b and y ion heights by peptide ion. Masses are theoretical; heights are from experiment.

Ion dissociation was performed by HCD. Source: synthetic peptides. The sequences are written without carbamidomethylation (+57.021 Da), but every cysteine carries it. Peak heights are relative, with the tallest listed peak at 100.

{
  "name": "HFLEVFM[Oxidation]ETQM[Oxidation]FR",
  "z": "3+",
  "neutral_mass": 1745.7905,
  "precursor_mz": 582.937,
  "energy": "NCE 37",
  "mz": [626.330,285.135,527.261,773.398,698.329,827.372,175.119,597.281,322.187,469.223,398.219,299.144],
  "int": [100,71,68,44,27,25,25,24,20,16,14,2],
  "assignment": ["b5","b2","b4","b6","y5","y6","y1","y4","y2","y3","b3","y4^2"]
}

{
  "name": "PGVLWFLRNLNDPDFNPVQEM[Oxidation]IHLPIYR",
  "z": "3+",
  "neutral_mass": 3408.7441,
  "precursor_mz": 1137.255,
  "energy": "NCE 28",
  "mz": [548.319,1425.764,756.406,798.462,661.403,254.150,993.001,175.119,949.981,1315.683,1187.624,1511.804,367.234,911.546,713.385,819.425,155.081,1898.955,1637.844,1310.737,700.382,658.345,813.427,886.961,1058.582,553.313,338.182,1375.181,969.567,998.507,1196.694,892.960,1784.912,1625.847,1083.610,1048.042,1414.751,761.912],
  "int": [100,67,42,42,30,28,23,22,21,21,17,16,15,15,14,14,13,13,10,10,10,10,10,9,8,8,7,6,6,6,5,5,5,4,4,3,3,3],
  "assignment": ["y4","b12","y12^2","y6","y5","b3","y16^2","y1","b16^2","y10","y9","y12","b4","y7","b12^2","b14^2","b2","b16","b14","b11","b6","y10^2","y13^2","y14^2","y8","b5","y2","b23^2","b8","b17^2","b10","b15^2","b15","y13","b9","b18^2","y11","b13^2"]
}

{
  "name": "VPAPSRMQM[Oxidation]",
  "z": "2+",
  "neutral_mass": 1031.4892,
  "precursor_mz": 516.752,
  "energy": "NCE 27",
  "mz": [467.218,765.338,383.173,836.375,197.128,166.053,268.166,933.428,418.691,668.285,294.112],
  "int": [100,53,35,30,18,17,16,11,10,3,1],
  "assignment": ["y8^2","y6","y6^2","y7","b2","y1","b3","y8","y7^2","y5","y2"]
}